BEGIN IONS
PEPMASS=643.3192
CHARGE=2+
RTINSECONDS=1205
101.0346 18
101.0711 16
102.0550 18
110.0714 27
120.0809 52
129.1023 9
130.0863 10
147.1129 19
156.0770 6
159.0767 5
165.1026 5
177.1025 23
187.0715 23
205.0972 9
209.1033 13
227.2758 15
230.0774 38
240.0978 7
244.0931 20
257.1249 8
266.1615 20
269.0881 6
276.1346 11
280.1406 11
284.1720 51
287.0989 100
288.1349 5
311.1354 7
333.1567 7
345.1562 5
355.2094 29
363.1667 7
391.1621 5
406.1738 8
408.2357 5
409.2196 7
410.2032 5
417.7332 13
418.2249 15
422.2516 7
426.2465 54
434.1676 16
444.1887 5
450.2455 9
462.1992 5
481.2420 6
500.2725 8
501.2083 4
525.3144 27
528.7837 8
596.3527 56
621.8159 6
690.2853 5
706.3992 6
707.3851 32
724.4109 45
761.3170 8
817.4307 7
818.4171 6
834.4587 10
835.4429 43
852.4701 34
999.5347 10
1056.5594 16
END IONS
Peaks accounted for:
* 147.1129 = y1
* 284.1720 = y2
* 355.2094 = y3
* 426.2465 = y4
* 525.3144 = y5
* 596.3527 = y6
* 724.4109 = y7
* 852.4701 = y8
* 999.5347 = y9
* 500.2725 = y9^2
* 1056.5594 = y10
* 528.7837 = y10^2
* 101.0346 = b1
* 230.0774 = b2
* 287.0989 = b3
* 434.1676 = b4
* 690.2853 = b6
* 761.3170 = b7
* 129.1023 = y1-H2O
* 130.0863 = y1-NH3
* 266.1615 = y2-H2O
* 408.2357 = y4-H2O
* 409.2196 = y4-NH3
* 707.3851 = y7-NH3
* 835.4429 = y8-NH3
* 418.2249 = y8-NH3^2
* 269.0881 = b3-H2O
* 406.1738 = a4
* 159.0767 = int. EG-CO
* 177.1025 = int. GF-CO
* 187.0715 = int. EG
* 205.0972 = int. GF
* 209.1033 = int. AH
* 257.1249 = int. QQ
* 276.1346 = int. FQ
* 280.1406 = int. AAH
* 333.1567 = int. GFQ
* 462.1992 = int. EGFQ
* 101.0711 = imm(Q)
* 102.0550 = imm(E)
* 110.0714 = imm(H)
* 120.0809 = imm(F)
Leading candidate: (+43.01)-GEGFQQAVAAHK
P(correct): 90%
Other contenders: none found
Modified residues: carbamylation on the N-terminus
Precursor error: +2.1 ppm
Intensity explained: 85%

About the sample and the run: The protease here was trypsin. Precursor fragmentation: HCD.